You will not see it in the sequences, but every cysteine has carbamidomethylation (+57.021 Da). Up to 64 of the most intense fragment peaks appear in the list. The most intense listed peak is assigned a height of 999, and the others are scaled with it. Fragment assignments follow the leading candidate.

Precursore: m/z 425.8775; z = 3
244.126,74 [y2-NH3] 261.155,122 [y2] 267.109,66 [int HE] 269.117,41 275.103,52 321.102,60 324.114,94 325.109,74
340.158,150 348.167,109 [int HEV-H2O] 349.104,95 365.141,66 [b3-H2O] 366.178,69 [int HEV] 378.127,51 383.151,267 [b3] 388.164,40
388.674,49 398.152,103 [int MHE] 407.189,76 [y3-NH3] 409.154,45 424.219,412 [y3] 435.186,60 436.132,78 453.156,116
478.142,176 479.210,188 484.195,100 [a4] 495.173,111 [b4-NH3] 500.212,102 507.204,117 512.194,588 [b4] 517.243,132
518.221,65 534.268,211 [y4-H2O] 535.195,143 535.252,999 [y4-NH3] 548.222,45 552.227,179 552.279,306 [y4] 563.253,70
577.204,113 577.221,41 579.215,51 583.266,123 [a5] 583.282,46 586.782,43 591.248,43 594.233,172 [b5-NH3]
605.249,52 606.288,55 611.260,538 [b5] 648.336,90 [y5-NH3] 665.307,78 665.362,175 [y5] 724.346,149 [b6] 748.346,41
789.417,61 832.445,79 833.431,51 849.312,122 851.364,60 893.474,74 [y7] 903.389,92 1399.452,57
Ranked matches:
* NMHEVLQYNK, high, 99%
Modifications: none
Molecular formula: C55H86N16O17S
Calculated mass: 1274.6078 Da
Precursor error: +2.3 ppm
Matched intensity: 60%
Backbone bonds with an ion: 6 of 9
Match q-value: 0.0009
Observed mass: 1274.611 Da

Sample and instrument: Taxon: Adineta vaga. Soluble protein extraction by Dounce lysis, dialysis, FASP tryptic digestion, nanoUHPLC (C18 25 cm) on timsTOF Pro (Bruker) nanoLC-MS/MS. Recorded for this sample: material: whole animal soluble protein extract. Cleavage enzyme: trypsin. The peptides were measured on timsTOF Pro.